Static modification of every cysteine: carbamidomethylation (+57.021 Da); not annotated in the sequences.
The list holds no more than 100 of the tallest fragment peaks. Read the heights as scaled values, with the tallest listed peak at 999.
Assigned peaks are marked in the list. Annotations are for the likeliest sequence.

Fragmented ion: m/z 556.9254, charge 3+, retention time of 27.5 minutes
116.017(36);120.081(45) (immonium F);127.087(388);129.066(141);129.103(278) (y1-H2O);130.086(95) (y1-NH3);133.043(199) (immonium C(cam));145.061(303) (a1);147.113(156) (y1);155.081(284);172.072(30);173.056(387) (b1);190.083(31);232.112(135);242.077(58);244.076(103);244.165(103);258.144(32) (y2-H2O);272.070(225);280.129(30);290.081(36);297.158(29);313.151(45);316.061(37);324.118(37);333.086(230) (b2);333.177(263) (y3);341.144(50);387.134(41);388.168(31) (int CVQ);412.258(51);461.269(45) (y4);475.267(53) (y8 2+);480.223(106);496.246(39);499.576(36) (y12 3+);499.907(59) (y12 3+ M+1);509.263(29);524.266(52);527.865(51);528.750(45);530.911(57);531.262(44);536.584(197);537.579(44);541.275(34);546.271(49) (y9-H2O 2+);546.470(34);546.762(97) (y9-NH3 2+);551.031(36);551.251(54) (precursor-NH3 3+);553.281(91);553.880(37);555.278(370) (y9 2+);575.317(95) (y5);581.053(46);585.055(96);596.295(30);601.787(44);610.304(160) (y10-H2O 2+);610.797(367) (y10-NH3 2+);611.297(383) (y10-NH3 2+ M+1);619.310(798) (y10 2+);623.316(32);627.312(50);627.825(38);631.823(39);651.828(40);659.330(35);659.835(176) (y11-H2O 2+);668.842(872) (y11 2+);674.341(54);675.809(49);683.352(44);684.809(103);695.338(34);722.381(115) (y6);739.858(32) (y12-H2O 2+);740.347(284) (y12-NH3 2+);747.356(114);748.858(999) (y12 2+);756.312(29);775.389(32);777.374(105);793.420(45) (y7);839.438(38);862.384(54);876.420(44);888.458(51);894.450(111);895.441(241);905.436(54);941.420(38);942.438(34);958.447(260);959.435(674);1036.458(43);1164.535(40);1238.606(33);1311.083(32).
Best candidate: [Carbamyl]-ECVQCRAFNKGEK
Confidence in the match: 99%
Elemental formula: C67H109N23O23S2; Share of listed intensity explained: 56%; Cleavages seen: 11 of 12; Source protein: Integrin beta-1 (ITGB1, P05556); Location: 645-657; Measured neutral mass: 1667.754 Da

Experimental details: The sample material stems from Homo sapiens. Proteolytic enzyme: trypsin. For these spectra the fragmentation method was HCD.